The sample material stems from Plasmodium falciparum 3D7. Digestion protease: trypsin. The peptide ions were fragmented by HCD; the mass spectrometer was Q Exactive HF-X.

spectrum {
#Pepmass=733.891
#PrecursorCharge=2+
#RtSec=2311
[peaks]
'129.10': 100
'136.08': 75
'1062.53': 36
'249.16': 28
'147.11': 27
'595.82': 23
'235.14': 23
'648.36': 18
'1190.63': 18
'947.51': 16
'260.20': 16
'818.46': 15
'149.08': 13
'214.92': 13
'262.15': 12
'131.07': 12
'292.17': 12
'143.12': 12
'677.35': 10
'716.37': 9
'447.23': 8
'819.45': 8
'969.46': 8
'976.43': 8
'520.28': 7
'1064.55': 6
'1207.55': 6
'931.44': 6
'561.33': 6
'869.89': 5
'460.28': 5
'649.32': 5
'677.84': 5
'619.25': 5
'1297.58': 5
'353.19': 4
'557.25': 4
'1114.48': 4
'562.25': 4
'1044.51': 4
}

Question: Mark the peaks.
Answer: {"129.10": "y1-H2O+", "136.08": "Imm-Y", "147.11": "y1+", "249.16": "a2+", "260.20": "y2+", "292.17": "internal YK", "460.28": "y4+", "520.28": "b4+", "561.33": "y5+", "595.82": "y11++", "648.36": "y6+", "649.32": "b5+", "677.35": "y12++", "818.46": "y8+", "947.51": "y9+", "1044.51": "y10-H2O+", "1062.53": "y10+", "1190.63": "y11+"}

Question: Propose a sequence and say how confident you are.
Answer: LYKDEGISTAELK 0.99

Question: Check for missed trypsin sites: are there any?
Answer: 1: after K3.